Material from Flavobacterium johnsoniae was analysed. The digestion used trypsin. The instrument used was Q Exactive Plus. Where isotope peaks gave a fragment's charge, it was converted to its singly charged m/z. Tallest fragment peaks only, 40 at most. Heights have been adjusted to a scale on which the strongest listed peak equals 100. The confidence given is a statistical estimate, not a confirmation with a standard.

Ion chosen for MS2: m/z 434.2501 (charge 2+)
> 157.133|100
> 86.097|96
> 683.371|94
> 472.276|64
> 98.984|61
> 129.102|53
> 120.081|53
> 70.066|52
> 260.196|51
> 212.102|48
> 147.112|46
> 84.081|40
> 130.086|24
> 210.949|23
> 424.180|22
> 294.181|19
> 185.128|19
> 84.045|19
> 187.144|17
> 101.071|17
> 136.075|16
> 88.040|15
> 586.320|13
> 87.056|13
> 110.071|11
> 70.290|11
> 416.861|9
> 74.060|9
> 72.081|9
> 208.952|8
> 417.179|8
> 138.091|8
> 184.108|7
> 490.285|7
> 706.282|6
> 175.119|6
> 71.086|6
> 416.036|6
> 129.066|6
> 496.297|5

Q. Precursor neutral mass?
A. Applying (m/z − 1.00728) × 2 yields 866.486 Da.

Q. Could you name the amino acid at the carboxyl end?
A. Lysine, i.e. K.

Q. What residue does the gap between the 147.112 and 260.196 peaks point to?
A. The separation is 113.084, consistent with leucine or isoleucine (L/I) at residue mass 113.084.

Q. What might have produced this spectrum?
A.
1. AIPNPDLK (0.99)

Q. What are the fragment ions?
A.
Imm-P	70.066
Imm-K-NH3	84.081
Imm-L/I	86.097
Imm-N	87.056
Imm-D	88.040
y1-H2O	129.102
y1-NH3	130.086
y1	147.112
a2	157.133
int. PN-CO	184.108
b2	185.128
int. PN	212.102
y2	260.196
int. PNPD	424.180
y4	472.276
y5	586.320
y6	683.371

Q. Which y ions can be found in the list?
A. y1, y2, y4, y5 and y6.

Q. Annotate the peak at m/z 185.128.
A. That peak, m/z 185.128, is b2: the first 2 residues (AI), charge 1+.

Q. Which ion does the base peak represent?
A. You are looking at a2 at m/z 157.133, which corresponds to the first 2 residues (AI), charge 1+, minus CO.